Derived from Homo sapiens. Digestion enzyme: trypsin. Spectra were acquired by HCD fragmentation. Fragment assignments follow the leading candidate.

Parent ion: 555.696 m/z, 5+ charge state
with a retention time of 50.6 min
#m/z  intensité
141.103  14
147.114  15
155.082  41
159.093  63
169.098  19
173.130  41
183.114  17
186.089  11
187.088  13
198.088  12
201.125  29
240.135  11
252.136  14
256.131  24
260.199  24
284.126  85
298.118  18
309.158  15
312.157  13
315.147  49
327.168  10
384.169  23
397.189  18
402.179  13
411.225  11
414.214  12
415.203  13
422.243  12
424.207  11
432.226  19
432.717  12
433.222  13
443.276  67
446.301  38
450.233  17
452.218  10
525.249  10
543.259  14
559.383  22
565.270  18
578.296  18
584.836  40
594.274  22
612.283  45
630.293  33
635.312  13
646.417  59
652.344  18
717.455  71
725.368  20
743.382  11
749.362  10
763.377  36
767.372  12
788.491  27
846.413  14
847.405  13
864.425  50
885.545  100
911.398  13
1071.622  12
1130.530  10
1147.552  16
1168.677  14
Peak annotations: 147.114 (y1 +K), 260.199 (y2 +L), 446.301 (y4 +SV), 559.383 (y5 +L), 646.417 (y6 +S), 717.455 (y7 +A), 788.491 (y8 +A), 885.545 (y9 +P), 443.276 (y9(2+)), 1071.622 (y11 +GE), 1168.677 (y12 +P), 584.836 (y12(2+)), 415.203 (b3 +EVW), 543.259 (b4 +Q), 630.293 (b5 +S), 743.382 (b6 +L), 397.189 (b3-H2O), 525.249 (b4-H2O), 612.283 (b5-H2O), 725.368 (b6-H2O), 201.125 (a2), 141.103 (int. PA-CO), 155.082 (int. PG), 169.098 (int. PA), 186.089 (int. QG), 240.135 (int. PAA), 252.136 (int. PPG), 256.131 (int. GPT), 284.126 (int. PGE), 309.158 (int. PTQ-H2O), 315.147 (int. WQ), 327.168 (int. PTQ), 384.169 (int. WQS-H2O), 402.179 (int. WQS), 414.214 (int. VWQ), 452.218 (int. PGEPA), 578.296 (int. PPGPTQ), 159.093 (imm(W))
Candidate peptides:
1) EVWQSLPPGPTQGQTPGEPAASLSVLK: 0.99
Modifications: none | Chemical formula: C124H196N32O40 | Intensity explained: 71% | Bond coverage: 14 of 26 | Taxon: Homo sapiens | Neutral mass: 2773.444 Da